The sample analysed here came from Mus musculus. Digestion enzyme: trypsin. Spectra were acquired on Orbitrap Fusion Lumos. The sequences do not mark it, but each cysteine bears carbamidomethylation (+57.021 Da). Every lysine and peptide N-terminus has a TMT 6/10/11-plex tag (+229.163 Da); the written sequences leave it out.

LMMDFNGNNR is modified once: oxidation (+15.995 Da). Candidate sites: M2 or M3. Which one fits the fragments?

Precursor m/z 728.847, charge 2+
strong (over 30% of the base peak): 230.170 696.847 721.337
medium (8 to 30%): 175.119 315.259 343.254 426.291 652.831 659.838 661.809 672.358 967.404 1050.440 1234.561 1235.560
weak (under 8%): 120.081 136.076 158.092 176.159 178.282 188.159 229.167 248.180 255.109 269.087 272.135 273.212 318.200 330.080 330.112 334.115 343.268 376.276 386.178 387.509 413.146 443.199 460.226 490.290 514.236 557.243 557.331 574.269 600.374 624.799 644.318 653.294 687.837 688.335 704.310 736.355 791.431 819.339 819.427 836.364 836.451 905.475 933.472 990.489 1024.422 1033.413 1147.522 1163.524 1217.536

The site is M2, and the peptide is written LM(+15.99)MDFNGNNR. Evidence: b2 at 490.290 and y8 at 967.404. Fits M2. Does not fit M3.

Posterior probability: 0.99
Explained peaks:
120.081 → immonium F
158.092 → y1-17
175.119 → y1
230.170 → cleaved tag
272.135 → y2-17
315.259 → a1
343.254 → b1
386.178 → y3-17
426.291 → b2-64
443.199 → y4-17
460.226 → y4
490.290 → b2
557.243 → y5-17
557.331 → b3-64
574.269 → y5
672.358 → b4-64
696.847 → precursor-64^2+
704.310 → y6-17
721.337 → y6
736.355 → b4
819.339 → y7-17
819.427 → b5-64
836.364 → y7
933.472 → b6-64
967.404 → y8
990.489 → b7-64
1050.440 → y9-64